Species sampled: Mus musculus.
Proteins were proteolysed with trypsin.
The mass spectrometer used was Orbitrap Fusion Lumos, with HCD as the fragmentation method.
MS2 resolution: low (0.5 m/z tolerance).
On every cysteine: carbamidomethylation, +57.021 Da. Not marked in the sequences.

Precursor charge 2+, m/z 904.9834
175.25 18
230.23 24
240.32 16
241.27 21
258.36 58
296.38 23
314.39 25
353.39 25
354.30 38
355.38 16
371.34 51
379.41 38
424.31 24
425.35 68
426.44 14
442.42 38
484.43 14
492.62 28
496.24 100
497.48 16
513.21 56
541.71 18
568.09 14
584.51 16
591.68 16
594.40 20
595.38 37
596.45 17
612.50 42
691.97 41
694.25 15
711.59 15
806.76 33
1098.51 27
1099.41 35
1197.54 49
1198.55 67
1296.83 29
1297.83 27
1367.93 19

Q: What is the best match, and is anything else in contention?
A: QELAAVVYETNVLGFR (firm)

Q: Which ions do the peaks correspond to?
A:
mz,ion
425.35,b(4)-NH3
258.36,b(2)
513.21,b(5)
371.34,b(3)
1197.54,y(10)
612.50,b(6)
354.30,b(3)-NH3
379.41,y(3)
442.42,b(4)
595.38,b(6)-NH3
806.76,y(7)
1296.83,y(11)
492.62,y(4)
1297.83,y(11)+i
1098.51,y(9)
353.39,b(3)-H2O
424.31,b(4)-H2O
230.23,a(2)
241.27,b(2)-NH3
594.40,b(6)-H2O
1367.93,y(12)
175.25,y(1)
596.45,b(6)-NH3+i
584.51,a(6)
591.68,y(5)
240.32,b(2)-H2O
711.59,b(7)
426.44,b(4)-NH3+i

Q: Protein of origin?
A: Tubby-related protein 1 (Tulp1, Q9Z273), residues 402 to 417.